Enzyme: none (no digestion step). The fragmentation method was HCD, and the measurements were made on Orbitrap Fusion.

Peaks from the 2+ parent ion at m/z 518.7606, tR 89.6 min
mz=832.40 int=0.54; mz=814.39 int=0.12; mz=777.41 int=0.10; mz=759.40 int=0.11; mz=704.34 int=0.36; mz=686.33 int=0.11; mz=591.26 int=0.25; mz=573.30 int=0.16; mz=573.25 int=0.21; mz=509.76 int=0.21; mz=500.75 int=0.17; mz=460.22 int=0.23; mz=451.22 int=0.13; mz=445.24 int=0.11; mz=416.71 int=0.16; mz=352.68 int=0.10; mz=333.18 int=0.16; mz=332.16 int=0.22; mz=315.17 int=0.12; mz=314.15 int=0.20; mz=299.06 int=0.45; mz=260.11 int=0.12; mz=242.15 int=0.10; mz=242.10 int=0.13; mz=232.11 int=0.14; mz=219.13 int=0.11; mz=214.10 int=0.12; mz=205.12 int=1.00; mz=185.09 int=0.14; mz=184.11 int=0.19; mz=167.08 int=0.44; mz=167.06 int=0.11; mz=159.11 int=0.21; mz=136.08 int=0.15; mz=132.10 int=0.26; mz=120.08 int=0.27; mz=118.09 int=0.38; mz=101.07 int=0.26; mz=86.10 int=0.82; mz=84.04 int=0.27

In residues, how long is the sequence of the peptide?
9 residues long.

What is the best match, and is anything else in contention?
QMPSFLQSV
Match confidence: 0.99

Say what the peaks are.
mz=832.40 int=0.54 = b_7; mz=814.39 int=0.12 = b_7-H2O; mz=777.41 int=0.10 = y_7; mz=759.40 int=0.11 = y_7-H2O; mz=704.34 int=0.36 = b_6; mz=686.33 int=0.11 = b_6-H2O; mz=591.26 int=0.25 = b_5; mz=573.30 int=0.16 = PSFLQ internal; mz=573.25 int=0.21 = b_5-H2O; mz=509.76 int=0.21 = precursor-H2O++; mz=500.75 int=0.17 = none; mz=460.22 int=0.23 = none; mz=451.22 int=0.13 = none; mz=445.24 int=0.11 = PSFL internal; mz=416.71 int=0.16 = none; mz=352.68 int=0.10 = none; mz=333.18 int=0.16 = y_3; mz=332.16 int=0.22 = PSF internal; mz=315.17 int=0.12 = y_3-H2O; mz=314.15 int=0.20 = PSF-H2O internal; mz=299.06 int=0.45 = none; mz=260.11 int=0.12 = b_2; mz=242.15 int=0.10 = LQ internal; mz=242.10 int=0.13 = b_2-H2O; mz=232.11 int=0.14 = a_2; mz=219.13 int=0.11 = none; mz=214.10 int=0.12 = none; mz=205.12 int=1.00 = y_2; mz=185.09 int=0.14 = PS internal; mz=184.11 int=0.19 = none; mz=167.08 int=0.44 = PS-H2O internal; mz=167.06 int=0.11 = none; mz=159.11 int=0.21 = none; mz=136.08 int=0.15 = none; mz=132.10 int=0.26 = none; mz=120.08 int=0.27 = immonium F; mz=118.09 int=0.38 = y_1; mz=101.07 int=0.26 = a_1; mz=86.10 int=0.82 = immonium L/I; mz=84.04 int=0.27 = immonium Q-NH3